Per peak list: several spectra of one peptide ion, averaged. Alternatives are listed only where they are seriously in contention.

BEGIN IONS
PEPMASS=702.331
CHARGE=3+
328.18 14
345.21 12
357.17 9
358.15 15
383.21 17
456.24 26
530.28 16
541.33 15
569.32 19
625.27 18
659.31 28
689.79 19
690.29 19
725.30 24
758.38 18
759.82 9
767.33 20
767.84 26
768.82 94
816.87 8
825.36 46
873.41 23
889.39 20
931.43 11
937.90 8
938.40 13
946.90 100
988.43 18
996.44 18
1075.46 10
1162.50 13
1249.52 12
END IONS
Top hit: IVDQLSAESSSDDVEFHAR
Probability: 99%
Competing matches: none found
Formula: C88H137N25O35; Theoretical neutral mass: 2103.9709 Da; Intensity explained: 87%; Backbone bonds with an ion: 16 of 18; Residues whose order the peaks leave open: H17-R19
Assignments:
  946.90 y17^2
  768.82 y14^2
  825.36 y15^2
  659.31 y5
  456.24 b4
  725.30 y13^2
  873.41 y7
  889.39 y16^2
  569.32 b5
  690.29 y12^2 isotope
  689.79 y12^2
  625.27 y11^2
  758.38 y6
  988.43 y8
  996.44 y18^2
  383.21 y3
  530.28 y4
  541.33 a5
  328.18 b3
  938.40 y17-NH3^2
  1162.50 y10
  1249.52 y11
  1075.46 y9
  357.17 DQL internal
  759.82 y14-H2O^2
  937.90 y17-H2O^2

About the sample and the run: Sample species: Zea mays. Fragmentation: CID.